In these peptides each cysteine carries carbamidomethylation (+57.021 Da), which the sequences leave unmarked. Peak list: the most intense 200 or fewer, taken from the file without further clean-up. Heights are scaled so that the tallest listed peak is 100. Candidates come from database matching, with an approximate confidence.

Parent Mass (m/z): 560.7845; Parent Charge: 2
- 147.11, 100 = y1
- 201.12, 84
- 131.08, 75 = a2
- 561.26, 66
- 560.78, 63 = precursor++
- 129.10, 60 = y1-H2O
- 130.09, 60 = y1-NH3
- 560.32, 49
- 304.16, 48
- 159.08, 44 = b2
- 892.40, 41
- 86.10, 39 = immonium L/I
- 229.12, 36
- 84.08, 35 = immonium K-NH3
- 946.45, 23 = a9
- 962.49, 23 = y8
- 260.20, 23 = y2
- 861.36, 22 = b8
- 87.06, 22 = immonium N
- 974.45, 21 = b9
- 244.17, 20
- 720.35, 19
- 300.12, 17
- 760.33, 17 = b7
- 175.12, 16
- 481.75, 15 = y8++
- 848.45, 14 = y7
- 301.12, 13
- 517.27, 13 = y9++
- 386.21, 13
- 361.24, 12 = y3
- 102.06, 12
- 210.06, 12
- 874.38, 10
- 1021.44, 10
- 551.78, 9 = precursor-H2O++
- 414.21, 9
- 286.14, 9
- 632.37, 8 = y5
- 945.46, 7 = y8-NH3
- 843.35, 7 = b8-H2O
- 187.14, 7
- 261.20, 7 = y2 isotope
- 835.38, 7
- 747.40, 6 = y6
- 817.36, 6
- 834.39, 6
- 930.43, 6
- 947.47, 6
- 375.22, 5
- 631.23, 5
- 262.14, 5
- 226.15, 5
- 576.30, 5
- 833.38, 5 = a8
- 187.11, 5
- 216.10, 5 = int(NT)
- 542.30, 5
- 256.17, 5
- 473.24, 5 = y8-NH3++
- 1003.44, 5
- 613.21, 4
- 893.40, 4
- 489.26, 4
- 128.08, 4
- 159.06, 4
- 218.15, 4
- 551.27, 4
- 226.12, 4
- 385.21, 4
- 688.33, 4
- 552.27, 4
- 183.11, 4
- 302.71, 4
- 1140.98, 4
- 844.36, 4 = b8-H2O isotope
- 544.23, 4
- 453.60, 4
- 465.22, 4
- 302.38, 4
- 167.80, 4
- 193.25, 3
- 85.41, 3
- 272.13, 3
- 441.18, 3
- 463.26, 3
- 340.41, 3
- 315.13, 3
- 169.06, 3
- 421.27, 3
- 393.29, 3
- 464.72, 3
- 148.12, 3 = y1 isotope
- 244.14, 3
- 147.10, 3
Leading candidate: SANTDRDTLK (almost certain, 99%)
Calculated mass: 1119.5520 Da
Precursor mass error: +2.2 ppm
Share of listed intensity explained: 52%
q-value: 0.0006
Precursor neutral mass: 1119.554 Da

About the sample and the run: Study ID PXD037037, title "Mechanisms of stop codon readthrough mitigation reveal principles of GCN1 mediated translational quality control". The study's record names Caenorhabditis elegans and Homo sapiens. Protease for the digest: trypsin. Note that the data were acquired on Q Exactive HF with HCD fragmentation.